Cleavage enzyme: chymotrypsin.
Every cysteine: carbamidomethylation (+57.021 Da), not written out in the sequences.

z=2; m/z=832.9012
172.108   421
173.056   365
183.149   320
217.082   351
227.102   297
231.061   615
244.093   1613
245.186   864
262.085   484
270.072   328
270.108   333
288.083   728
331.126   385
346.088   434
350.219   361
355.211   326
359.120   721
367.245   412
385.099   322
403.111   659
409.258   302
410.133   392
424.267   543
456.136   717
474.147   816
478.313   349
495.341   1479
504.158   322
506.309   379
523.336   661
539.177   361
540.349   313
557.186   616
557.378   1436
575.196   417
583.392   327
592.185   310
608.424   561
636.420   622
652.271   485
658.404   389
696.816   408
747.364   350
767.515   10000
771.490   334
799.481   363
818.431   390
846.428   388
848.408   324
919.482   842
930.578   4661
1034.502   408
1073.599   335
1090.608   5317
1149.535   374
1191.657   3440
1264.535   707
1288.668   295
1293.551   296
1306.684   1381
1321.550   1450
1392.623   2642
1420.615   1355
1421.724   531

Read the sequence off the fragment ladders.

Precursor at m/z 832.9012 and 2+, hence neutral mass 1663.788 Da.

The y series is read from the C-terminus and starts from water plus a proton (19.018):
y2 245.186: +226.168 = a mass that would fit L/I + L/I
y ion 557.378: +312.192 = a mass that would fit R + R
y ion 767.515: +210.137 = a gap that fits L/I + P (order open)
y ion 930.578: +163.063 = Y
y ion 1090.608: +160.030 = C(+57.02)
y ion 1191.657: +101.049 = T
y ion 1306.684: +115.027 = D
y ion 1421.724: +115.040 = D
How far from the last y ion to MH+? 243.07 = a gap that fits D + Q, or E + N (order open)

Beginning at a proton (1.007), read the b ions from the N-terminus:
b ion 244.093: +243.086 = a gap that fits D + Q, or E + N, or G + W (order open)
b ion 359.120: +115.027 = D
b ion 474.147: +115.027 = D
b ion 575.196: +101.049 = T
b ion 1264.535: +689.339 = residues not identified by this step
b ion 1321.550: +57.015 = G
b ion 1420.615: +99.065 = V
Remaining mass between the last b ion and MH+ - H2O: 226.17 = a mass that would fit L/I + L/I

Between the cleavages of b 1264.535 and y 557.378, by the precursor mass: 156.11 = R

Reading, N- to C-terminus: {243.086}DDTCY{210.137}RGV{226.168} (unresolved stretches are given as masses).

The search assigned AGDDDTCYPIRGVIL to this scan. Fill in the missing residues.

243.086 Da is AGD, whose residues add up to 243.086.
210.137 Da is PI, whose residues add up to 210.137.
226.168 Da is IL, whose residues add up to 226.168.
The peptide's calculated mass is 1663.788 Da.

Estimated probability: 99%
Peak assignments:
245.186 → y2
557.378 → y5
767.515 → y7
930.578 → y8
1090.608 → y9
1191.657 → y10
1306.684 → y11
1421.724 → y12
244.093 → b3
359.120 → b4
474.147 → b5
575.196 → b6
1264.535 → b11
1321.550 → b12
1420.615 → b13
540.349 → y5-NH3
1288.668 → y11-H2O
456.136 → b5-H2O
557.186 → b6-H2O
652.271 → b12-H2O 2+
331.126 → a4
1293.551 → a12
1392.623 → a13
173.056 → int. GD
217.082 → int. DT
231.061 → int. DD
262.085 → int. TC
288.083 → int. GDD
346.088 → int. DDD
367.245 → int. PIR
403.111 → int. GDDD
424.267 → int. PIRG
523.336 → int. PIRGV
636.420 → int. PIRGVI